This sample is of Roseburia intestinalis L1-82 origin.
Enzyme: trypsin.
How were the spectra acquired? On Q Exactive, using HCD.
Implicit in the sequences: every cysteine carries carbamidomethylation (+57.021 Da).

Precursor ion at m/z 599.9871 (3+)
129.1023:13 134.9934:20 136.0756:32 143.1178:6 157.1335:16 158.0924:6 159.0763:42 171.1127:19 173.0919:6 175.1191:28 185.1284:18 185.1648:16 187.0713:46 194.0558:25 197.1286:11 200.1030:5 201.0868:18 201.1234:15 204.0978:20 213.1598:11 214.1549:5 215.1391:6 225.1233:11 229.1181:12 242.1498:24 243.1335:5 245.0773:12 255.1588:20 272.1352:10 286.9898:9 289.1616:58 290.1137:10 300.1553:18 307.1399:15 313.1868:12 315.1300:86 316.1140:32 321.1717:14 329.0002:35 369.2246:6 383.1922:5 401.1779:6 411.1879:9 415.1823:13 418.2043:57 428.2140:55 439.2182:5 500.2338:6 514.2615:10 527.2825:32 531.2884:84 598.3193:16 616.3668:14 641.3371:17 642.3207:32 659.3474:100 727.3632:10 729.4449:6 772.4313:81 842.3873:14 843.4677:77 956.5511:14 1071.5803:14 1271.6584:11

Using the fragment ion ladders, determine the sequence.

The precursor sits at m/z 599.9871 with charge 3+, so the neutral mass is 1796.939 Da.

Reading from the C-terminal end, the y series starts at water plus a proton (19.018):
y1 175.1191: +156.1013 = R
y2 289.1616: +114.0425 = N
y3 418.2043: +129.0427 = E
y4 531.2884: +113.0841 = L/I
y5 659.3474: +128.0590 = Q
y6 772.4313: +113.0839 = L/I
y7 843.4677: +71.0364 = A
y8 956.5511: +113.0834 = L/I
y9 1071.5803: +115.0292 = a gap consistent with D
y11 1271.6584: +200.0781 = a mass that would fit A + E
Intact peptide (MH+) less the final y ion: 526.29 = residues left unassigned

b series, N-terminal residue first, counted from a proton (1.007):
b 187.0713: +186.0640 = a mass that would fit W, or A + D, or E + G
b 315.1300: +128.0587 = Q
b 428.2140: +113.0840 = L/I
b 527.2825: +99.0685 = V
b 598.3193: +71.0368 = A
b 727.3632: +129.0439 = E
b 842.3873: +115.0241 = a gap consistent with D

Partial sequence: (186.0640 Da)QLVAE(115.0241 Da)LALQLENR. Any L could be I.

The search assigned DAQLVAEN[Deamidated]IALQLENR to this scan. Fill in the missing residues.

186.0640: DA, 186.064 by calculation
115.0241: N[Deamidated], 115.027 by calculation
The whole peptide comes to 1796.927 Da, against 1796.939 measured.

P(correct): 99%
Ions assigned: int. VA-CO at 143.1178 | int. IA-CO at 157.1335 | y1-NH3 at 158.0924 | a2 at 159.0763 | int. VA at 171.1127 | int. AE-CO at 173.0919 | y1 at 175.1191 | int. IA at 185.1284 | int. LV-CO at 185.1648 | b2 at 187.0713 | int. AQ at 200.1030 | int. AE at 201.0868 | int. N[Deamidated]I-CO at 201.1234 | int. LV at 213.1598 | int. QL-CO at 214.1549 | int. LE-CO at 215.1391 | int. LE-H2O at 225.1233 | int. N[Deamidated]I at 229.1181 | int. QL at 242.1498 | int. LE at 243.1335 | int. EN[Deamidated] at 245.0773 | y2-NH3 at 272.1352 | y2 at 289.1616 | int. VAE at 300.1553 | int. AQL at 313.1868 | b3 at 315.1300 | int. AEN[Deamidated] at 316.1140 | y5-H2O++ at 321.1717 | y3-NH3 at 401.1779 | b4-NH3 at 411.1879 | int. VAEN[Deamidated] at 415.1823 | y3 at 418.2043 | b4 at 428.2140 | y4-NH3 at 514.2615 | b5 at 527.2825 | y4 at 531.2884 | b6 at 598.3193 | y5-H2O at 641.3371 | y5-NH3 at 642.3207 | y5 at 659.3474 | b7 at 727.3632 | y6 at 772.4313 | b8 at 842.3873 | y7 at 843.4677 | y8 at 956.5511 | y9 at 1071.5803 | y11 at 1271.6584